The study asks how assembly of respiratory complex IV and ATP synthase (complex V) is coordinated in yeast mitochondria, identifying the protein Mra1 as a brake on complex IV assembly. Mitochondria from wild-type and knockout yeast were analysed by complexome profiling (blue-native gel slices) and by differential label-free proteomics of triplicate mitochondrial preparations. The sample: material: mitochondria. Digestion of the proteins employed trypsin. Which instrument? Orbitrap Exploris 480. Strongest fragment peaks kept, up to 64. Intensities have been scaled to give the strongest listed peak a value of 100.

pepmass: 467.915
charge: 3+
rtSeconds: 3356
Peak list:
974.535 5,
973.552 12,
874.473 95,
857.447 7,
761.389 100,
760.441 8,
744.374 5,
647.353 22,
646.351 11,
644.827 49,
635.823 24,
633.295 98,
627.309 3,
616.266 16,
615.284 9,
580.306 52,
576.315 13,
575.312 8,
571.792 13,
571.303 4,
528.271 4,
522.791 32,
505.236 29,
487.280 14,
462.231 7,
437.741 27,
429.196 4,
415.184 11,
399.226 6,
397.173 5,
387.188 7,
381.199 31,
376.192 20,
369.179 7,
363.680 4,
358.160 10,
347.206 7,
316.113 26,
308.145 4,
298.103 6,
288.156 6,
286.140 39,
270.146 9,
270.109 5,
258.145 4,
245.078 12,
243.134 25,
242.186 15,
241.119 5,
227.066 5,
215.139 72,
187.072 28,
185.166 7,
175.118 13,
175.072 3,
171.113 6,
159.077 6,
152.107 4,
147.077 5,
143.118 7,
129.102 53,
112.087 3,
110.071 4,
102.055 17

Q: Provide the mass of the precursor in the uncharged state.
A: 1400.723 Da = 3 × (m/z − 1.00728).

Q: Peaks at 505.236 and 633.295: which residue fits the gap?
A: Observed 128.059, residue mass 128.059, matched to glutamine (Q).

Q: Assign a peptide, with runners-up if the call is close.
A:
1. LEDAVLKQESNR [confident]

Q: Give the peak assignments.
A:
- imm E, 102.055
- imm R-NH3, 112.087
- int(AV-CO), 143.118
- int(DA-CO), 159.077
- int(AV), 171.113
- y1, 175.118
- int(DA), 187.072
- a2, 215.139
- int(ED-H2O), 227.066
- int(LK), 242.186
- b2, 243.134
- int(ED), 245.078
- int(DAV), 286.140
- int(EDA-H2O), 298.103
- y5-H2O++, 308.145
- int(EDA), 316.113
- b3, 358.160
- y3, 376.192
- y6++, 381.199
- int(DAVL), 399.226
- int(EDAV), 415.184
- b4, 429.196
- y7++, 437.741
- y4, 505.236
- y9++, 522.791
- b5, 528.271
- y10-H2O++, 571.303
- y10-NH3++, 571.792
- y10++, 580.306
- y5-H2O, 615.284
- y5-NH3, 616.266
- y5, 633.295
- y11-H2O++, 635.823
- y11++, 644.827
- y6, 761.389
- y7-NH3, 857.447
- y7, 874.473
Probable co-eluting peptide: SSLALDTAR, 2+, precursor 467.25. Ions: b2 175.072, b3 288.156, y3 347.206, y4 462.231, y5 575.312, y6 646.351